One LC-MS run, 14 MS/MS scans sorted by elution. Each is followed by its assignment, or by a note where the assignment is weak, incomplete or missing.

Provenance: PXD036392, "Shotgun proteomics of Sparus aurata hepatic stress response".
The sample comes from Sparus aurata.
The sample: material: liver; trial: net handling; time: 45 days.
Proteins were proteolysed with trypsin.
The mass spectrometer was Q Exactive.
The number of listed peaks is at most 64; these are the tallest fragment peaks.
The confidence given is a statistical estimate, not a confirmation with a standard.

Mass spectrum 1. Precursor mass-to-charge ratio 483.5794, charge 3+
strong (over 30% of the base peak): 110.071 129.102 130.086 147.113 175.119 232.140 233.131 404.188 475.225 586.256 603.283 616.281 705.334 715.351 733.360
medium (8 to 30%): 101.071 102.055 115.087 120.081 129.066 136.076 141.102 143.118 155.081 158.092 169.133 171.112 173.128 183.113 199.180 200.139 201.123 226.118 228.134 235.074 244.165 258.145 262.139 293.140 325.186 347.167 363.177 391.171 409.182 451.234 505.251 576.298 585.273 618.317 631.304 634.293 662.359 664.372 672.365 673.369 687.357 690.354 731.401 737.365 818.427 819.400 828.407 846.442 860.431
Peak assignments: no ion series assigned
Candidates: unknown

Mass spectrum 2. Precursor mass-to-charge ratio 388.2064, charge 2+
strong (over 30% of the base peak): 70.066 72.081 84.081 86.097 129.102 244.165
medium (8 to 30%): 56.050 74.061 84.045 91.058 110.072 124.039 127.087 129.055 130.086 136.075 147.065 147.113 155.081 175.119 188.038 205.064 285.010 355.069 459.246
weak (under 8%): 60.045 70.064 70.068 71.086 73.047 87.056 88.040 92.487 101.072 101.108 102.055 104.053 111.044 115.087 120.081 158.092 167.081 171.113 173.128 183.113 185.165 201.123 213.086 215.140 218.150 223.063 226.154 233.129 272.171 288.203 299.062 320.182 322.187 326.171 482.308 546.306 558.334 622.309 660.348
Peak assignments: no ion series assigned
Candidates: no peptide assigned

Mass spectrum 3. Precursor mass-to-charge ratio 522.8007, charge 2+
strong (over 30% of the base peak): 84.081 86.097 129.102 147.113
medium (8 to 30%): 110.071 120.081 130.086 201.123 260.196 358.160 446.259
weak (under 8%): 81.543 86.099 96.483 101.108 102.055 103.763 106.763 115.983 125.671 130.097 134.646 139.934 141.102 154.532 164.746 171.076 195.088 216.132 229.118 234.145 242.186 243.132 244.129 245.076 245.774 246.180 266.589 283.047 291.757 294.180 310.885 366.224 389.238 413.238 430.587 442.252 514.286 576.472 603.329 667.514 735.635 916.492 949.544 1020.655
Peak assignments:
immonium K-17: 84.081
immonium L/I: 86.097
a1: 101.108
immonium E: 102.055
y1-18: 129.102
y1-17: 130.086
y1: 147.113
a2: 216.132
y2-18: 242.186
b2: 244.129
y2: 260.196
internal-DEL: 358.160
y3: 389.238
internal-ELIG: 413.238
y4: 446.259
p-17^2: 514.286
y8: 916.492
Candidates:
#1 KDELIGEIK - fairly high
Elemental formula: C46H81N11O16
Backbone bonds with an ion: 6 of 8
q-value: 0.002
Taxon: Sparus aurata

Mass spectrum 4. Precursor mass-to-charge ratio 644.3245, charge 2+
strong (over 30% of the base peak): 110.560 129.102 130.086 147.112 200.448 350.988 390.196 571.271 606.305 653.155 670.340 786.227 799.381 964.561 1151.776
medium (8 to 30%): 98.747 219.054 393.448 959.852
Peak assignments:
y1-18: 129.102
y1-17: 130.086
y1: 147.112
y3: 390.196
b9^2: 571.271
b6: 799.381
Candidates:
#1 KFISYC(cam)VNEK - low

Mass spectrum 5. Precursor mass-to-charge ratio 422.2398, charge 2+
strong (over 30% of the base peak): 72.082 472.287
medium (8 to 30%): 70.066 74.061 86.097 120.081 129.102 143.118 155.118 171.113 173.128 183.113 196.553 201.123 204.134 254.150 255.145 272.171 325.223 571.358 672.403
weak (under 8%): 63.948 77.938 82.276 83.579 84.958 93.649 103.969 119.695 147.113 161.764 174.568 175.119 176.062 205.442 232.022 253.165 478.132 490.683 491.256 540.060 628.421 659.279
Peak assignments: no ion series assigned
Candidates: unidentified

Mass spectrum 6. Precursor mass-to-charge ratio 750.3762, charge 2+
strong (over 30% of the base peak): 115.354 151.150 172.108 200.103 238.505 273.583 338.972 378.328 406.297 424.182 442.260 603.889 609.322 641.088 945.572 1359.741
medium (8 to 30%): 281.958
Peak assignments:
a2: 172.108
b2: 200.103
y5: 609.322
Candidates:
#1 QASATM(ox)TALPYTTK - low

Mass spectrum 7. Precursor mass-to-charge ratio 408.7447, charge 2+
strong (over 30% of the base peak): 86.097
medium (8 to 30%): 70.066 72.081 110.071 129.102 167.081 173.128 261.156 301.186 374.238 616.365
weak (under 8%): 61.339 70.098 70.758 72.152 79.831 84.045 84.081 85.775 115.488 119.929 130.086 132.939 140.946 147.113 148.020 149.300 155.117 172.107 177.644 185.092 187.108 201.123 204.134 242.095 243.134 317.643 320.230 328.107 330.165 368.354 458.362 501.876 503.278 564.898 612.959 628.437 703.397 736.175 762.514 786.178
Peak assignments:
immonium E-18: 84.045
immonium K-17: 84.081
immonium L/I: 86.097
y1-18: 129.102
y1-17: 130.086
y1: 147.113
a2: 173.128
y2-17: 187.108
b2: 201.123
y2: 204.134
internal-LE: 243.134
y3: 261.156
internal-SLE: 330.165
y4: 374.238
y5: 503.278
y6: 616.365
y7: 703.397
Candidates:
#1 LSLELGGK - fairly high
Elemental formula: C36H65N9O12
Backbone bonds with an ion: 7 of 7
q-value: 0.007
Taxon: Sparus aurata

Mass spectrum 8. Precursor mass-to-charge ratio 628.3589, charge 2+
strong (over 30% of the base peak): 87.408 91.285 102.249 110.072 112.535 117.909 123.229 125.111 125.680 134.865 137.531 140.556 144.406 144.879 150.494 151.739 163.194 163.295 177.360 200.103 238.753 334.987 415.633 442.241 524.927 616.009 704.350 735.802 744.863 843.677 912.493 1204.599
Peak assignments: no ion series assigned
Candidates: unknown

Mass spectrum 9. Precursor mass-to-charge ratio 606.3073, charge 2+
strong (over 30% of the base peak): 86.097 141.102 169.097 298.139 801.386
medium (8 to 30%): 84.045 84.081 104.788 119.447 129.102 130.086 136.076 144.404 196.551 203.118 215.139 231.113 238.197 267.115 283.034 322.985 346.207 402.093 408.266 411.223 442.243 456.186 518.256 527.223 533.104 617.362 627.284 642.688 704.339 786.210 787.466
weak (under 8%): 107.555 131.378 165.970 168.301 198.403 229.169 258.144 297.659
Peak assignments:
immonium E-18: 84.045
immonium K-17: 84.081
immonium L/I: 86.097
y1-18: 129.102
y1-17: 130.086
a2: 141.102
b2: 169.097
y3-17: 258.144
b3: 298.139
y4: 346.207
b4: 411.223
internal-PWGD: 456.186
y6: 518.256
internal-PWGDA: 527.223
y7: 704.339
y8: 801.386
Candidates:
#1 PAEIPWGDAGAK - fairly high
Elemental formula: C55H82N14O17
Backbone bonds with an ion: 6 of 11

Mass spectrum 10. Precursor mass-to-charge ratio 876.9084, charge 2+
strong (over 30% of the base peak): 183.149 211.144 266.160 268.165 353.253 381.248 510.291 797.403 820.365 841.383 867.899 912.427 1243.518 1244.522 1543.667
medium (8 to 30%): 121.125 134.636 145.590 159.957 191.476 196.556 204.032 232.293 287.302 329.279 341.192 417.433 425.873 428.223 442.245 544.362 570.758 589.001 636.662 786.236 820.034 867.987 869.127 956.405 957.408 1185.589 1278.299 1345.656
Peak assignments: no ion series assigned
Candidates: none found

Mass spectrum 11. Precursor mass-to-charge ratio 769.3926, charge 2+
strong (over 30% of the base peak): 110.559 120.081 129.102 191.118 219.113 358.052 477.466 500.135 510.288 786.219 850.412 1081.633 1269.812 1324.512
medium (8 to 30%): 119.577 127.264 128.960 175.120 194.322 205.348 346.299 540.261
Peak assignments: no ion series assigned
Candidates: none found

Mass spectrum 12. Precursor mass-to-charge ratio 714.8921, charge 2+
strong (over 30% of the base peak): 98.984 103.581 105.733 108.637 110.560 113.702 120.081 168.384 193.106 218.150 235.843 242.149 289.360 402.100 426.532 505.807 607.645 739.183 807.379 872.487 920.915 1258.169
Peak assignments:
y2: 218.150
b3: 242.149
y8: 872.487
Candidates:
#1 GALVTDPVVMEVAK - low

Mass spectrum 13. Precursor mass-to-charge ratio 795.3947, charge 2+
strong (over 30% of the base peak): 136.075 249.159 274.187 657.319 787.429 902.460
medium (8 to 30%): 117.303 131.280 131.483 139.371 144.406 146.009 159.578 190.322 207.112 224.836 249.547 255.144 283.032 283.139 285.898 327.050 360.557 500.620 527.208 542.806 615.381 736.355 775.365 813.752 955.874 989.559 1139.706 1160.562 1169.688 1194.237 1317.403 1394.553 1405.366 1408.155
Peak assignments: no ion series assigned
Candidates: no reliable match

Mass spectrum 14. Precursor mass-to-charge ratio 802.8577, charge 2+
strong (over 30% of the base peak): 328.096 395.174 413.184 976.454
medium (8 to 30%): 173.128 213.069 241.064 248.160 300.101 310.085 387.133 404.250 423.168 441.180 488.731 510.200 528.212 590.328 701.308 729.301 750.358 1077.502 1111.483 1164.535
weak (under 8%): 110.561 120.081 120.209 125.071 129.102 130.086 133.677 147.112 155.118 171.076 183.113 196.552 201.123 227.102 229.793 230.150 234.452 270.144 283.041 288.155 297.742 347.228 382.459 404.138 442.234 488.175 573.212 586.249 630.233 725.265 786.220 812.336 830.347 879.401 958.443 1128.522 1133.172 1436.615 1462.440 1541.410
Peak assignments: no ion series assigned
Candidates: no peptide assigned